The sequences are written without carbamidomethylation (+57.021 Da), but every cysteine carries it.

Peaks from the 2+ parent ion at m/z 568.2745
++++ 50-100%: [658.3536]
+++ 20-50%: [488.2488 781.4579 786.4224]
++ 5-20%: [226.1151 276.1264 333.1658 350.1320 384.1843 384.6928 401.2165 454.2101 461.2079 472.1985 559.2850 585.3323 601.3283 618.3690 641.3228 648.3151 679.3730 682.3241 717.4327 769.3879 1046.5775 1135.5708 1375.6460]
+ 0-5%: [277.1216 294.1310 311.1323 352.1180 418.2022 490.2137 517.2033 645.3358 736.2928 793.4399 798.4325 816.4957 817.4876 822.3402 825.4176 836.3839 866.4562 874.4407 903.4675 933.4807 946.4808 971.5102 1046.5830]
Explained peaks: 401.2165 y3 +PER, 488.2488 y4 +S, 601.3283 y5 +I, 658.3536 y6 +G, 786.4224 y7 +Q, 933.4807 y8 +F, 350.1320 b3 +SDF, 384.1843 y3-NH3, 641.3228 y6-NH3, 769.3879 y7-NH3, 517.2033 b5-H2O
Top hit: SDFQGISPER (confidence 99%)
Calculated mass: 1134.5306 Da; Matched intensity: 49%; Backbone bonds with an ion: 6 of 9; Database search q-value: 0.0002; Measured neutral mass: 1134.534 Da; Order not fixed by the main ion series: S1-D2, P8-R10

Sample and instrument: This sample is of Xenopus laevis origin. Sample details: material: chromatin immunoprecipitate from sperm nuclei replicated in egg extract; extract: formaldehyde cross-linked chromatin immunoprecipitation, in-gel tryptic digest. Peptides were generated by digestion with trypsin. Tandem mass spectra were obtained on TripleTOF 4600.